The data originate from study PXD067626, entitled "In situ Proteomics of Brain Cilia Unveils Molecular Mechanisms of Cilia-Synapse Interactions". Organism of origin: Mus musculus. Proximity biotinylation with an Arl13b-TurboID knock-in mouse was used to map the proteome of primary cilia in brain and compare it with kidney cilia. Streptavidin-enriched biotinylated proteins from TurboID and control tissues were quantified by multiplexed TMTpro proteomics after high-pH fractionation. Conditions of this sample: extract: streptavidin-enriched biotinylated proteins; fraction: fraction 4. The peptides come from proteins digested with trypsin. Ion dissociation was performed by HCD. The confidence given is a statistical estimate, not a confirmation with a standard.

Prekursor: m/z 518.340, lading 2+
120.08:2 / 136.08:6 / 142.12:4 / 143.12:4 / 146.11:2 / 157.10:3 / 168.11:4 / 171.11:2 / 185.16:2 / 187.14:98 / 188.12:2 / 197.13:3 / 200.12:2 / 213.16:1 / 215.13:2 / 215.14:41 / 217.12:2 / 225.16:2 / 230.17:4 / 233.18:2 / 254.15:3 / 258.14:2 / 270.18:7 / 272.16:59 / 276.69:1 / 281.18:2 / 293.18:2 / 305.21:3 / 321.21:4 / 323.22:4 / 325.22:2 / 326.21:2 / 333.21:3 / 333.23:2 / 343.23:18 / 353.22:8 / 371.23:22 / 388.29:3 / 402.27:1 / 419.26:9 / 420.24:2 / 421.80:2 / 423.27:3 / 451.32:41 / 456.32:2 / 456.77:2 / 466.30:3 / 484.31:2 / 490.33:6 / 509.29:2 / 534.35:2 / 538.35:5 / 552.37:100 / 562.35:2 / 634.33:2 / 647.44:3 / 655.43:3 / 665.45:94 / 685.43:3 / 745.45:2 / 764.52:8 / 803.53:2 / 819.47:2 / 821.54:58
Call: TIGVITK[+304.2071]
Confidence in the match: 98%
Modified residues: a TMTpro tag on K7 | Elemental formula: C41[13C]7H87N9[15N]2O13 | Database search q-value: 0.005 | Order taken from the database: T1-I2
Annotation:
451.32,y1
552.37,y2
665.45,y3
764.52,y4
821.54,y5
215.14,b2
272.16,b3
371.23,b4
484.31,b5
534.35,y2-H2O
647.44,y3-H2O
803.53,y5-H2O
402.27,y5-H2O²⁺
197.13,b2-H2O
254.15,b3-H2O
353.22,b4-H2O
466.30,b5-H2O
187.14,a2
343.23,a4
456.32,a5
143.12,int IG-CO
157.10,int GV
171.11,int IG
185.16,int VI-CO
213.16,int VI
270.18,int IGV
305.21,tag ion